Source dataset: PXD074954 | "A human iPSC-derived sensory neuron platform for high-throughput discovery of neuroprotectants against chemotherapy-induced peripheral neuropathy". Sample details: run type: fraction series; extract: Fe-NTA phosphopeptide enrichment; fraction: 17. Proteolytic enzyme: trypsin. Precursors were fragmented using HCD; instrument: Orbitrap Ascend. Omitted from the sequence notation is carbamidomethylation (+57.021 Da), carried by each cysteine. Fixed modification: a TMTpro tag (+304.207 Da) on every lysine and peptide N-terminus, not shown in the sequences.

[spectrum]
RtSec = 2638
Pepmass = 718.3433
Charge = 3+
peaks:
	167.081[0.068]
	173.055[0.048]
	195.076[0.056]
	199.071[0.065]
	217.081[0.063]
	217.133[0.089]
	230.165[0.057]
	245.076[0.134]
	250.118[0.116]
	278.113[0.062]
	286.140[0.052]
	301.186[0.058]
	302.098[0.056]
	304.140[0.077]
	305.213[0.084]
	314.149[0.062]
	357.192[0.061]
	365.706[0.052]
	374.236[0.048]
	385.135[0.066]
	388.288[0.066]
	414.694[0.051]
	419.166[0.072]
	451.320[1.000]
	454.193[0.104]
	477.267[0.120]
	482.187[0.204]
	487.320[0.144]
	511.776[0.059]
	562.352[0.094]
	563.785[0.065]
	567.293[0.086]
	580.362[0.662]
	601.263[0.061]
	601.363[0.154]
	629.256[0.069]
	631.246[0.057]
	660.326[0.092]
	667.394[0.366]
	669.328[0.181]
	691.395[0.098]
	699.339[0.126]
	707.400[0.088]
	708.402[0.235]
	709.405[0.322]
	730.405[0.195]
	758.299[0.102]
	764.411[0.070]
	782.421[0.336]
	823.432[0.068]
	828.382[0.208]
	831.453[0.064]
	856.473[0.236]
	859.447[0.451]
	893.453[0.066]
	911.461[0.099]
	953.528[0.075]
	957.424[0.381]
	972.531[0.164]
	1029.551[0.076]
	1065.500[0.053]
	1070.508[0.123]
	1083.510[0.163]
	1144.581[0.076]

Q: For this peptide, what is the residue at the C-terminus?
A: K = lysine.

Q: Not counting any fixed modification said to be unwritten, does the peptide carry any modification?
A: Yes, it carries phosphorylation on S1.

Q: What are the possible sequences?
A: S[Phospho]LNEELGDEDSEK
Certainty: 99%

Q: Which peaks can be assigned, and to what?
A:
  173.055 GD internal
  199.071 SE-H2O internal
  217.081 SE internal
  245.076 DE internal
  286.140 LGD internal
  302.098 GDE internal
  305.213 tag ion
  451.320 y1
  487.320 b2-H3PO4
  562.352 y2-H2O
  580.362 y2
  601.363 b3-H3PO4
  667.394 y3
  699.339 b3
  730.405 b4-H3PO4
  764.411 y4-H2O
  782.421 y4
  828.382 b4
  859.447 b5-H3PO4
  893.453 y5-H2O
  911.461 y5
  957.424 b5
  972.531 b6-H3PO4
  1029.551 b7-H3PO4
  1065.500 y7-H2O
  1070.508 b6
  1083.510 y7
  1144.581 b8-H3PO4

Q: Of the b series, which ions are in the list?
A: b3, b4, b5 and b6.